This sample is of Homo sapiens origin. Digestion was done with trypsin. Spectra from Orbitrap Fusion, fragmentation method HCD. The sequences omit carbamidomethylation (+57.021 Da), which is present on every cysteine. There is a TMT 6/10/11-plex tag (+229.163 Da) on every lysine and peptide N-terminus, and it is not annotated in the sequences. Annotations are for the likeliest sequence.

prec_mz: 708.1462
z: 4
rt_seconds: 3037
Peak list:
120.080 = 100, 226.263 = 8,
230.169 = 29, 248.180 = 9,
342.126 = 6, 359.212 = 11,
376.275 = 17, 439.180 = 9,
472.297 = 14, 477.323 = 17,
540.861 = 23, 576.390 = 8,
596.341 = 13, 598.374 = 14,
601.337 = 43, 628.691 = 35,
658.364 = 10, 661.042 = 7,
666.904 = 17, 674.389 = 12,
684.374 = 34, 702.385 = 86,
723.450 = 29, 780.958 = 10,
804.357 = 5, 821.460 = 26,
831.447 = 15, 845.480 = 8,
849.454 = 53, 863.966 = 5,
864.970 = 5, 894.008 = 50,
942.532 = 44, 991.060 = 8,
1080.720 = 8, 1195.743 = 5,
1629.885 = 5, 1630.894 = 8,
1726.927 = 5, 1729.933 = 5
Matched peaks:
120.080 → imm. F
230.169 → intact tag
359.212 → b1
376.275 → y1
439.180 → internal-PPED
472.297 → b2
477.323 → y2
540.861 → y5²⁺
576.390 → y3
596.341 → y11³⁺
598.374 → y6²⁺
601.337 → b3
628.691 → y12³⁺
661.042 → y13³⁺
666.904 → y7²⁺
674.389 → a4
684.374 → b4-H2O
702.385 → b4
780.958 → y9²⁺
821.460 → a5
831.447 → b5-H2O
845.480 → y10²⁺
849.454 → b5
894.008 → y11²⁺
942.532 → y12²⁺
991.060 → y13²⁺
1080.720 → y5
1195.743 → y6
Likeliest peptide: ELETFPPPEDLHDKFVTK
Assignment confidence: near certain
Also possible: none close
Modifications: only the fixed ones | Elemental formula: C123[13C]12H208N25[15N]3O37 | Theoretical neutral mass: 2828.5569 Da | Mass error: -0.4 ppm | Matched intensity: 88% | Bond coverage: 15 of 17 | Neutral mass: 2828.556 Da | Stretches of unproven order: D10-L11, K14-F15